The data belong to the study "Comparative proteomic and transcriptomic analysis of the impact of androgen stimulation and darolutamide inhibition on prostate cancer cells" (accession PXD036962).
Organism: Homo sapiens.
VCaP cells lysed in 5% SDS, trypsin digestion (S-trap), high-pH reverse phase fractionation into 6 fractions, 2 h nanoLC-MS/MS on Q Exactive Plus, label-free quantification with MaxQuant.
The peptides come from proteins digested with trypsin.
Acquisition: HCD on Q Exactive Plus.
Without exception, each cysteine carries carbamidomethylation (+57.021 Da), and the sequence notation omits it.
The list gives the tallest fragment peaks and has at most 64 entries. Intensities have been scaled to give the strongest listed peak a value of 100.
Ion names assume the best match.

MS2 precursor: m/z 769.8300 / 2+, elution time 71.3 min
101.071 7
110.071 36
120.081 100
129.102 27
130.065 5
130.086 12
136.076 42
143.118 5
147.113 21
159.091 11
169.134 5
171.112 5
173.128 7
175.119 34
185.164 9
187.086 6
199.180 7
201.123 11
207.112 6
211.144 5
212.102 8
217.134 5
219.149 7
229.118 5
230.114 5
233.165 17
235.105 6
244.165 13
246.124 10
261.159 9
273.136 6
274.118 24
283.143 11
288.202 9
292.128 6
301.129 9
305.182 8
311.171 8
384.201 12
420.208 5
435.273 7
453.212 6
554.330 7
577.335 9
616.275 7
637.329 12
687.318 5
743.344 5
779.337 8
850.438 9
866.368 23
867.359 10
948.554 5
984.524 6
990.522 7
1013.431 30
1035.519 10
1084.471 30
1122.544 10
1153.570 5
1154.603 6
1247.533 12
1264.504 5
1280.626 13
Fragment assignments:
* 120.081 = immonium F
* 136.076 = immonium Y
* 175.119 = y1
* 1013.431 = y7
* 1084.471 = y8
* 274.118 = b3-H2O
* 866.368 = y6
* 1247.533 = y9
* 779.337 = y5
* 616.275 = y4
* 235.105 = internal SF
* 453.212 = y3
* 207.112 = internal SF-CO
* 292.128 = b3
Ranking:
1. GSFYAFSYYYDR	probable
Elemental formula: C75H91N15O21
Theoretical neutral mass: 1537.6514 Da
Protein match: Nucleoside diphosphate phosphatase ENTPD5 (ENTPD5, O75356)
Protein positions: 324-335
Species: Homo sapiens